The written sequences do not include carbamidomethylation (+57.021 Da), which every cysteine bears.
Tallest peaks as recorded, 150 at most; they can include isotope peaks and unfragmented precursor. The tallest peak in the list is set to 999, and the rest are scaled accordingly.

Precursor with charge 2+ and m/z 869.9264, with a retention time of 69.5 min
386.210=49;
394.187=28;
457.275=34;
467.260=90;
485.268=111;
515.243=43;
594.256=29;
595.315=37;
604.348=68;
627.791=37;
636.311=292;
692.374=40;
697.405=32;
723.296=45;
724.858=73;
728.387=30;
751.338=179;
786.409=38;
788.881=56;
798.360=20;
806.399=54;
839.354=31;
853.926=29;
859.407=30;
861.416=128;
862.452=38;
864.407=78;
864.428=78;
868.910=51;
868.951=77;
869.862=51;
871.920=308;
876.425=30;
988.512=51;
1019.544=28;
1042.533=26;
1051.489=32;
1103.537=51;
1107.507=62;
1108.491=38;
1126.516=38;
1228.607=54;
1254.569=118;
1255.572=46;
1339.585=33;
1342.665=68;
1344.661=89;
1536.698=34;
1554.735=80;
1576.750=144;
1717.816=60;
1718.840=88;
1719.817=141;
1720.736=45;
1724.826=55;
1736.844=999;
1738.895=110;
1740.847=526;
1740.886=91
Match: IANSVFGDAIDPSNYR (0.90)
Mods: none; Monoisotopic mass: 1737.8322 Da; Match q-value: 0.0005
Fragment assignments:
y5 636.311
y6 751.338
prec-NH3²⁺ 861.416
y11 1254.569
b5 485.268
b5-H2O 467.260
y14 1554.735
y7 864.428
y10 1107.507
b11 1103.537
b10 988.512
y11 iso1 1255.572
y11²⁺ 627.791
a5 457.275
y14-H2O 1536.698

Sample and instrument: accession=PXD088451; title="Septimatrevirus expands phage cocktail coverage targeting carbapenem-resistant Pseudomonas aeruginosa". Proteins were digested with trypsin. The data come from timsTOF HT.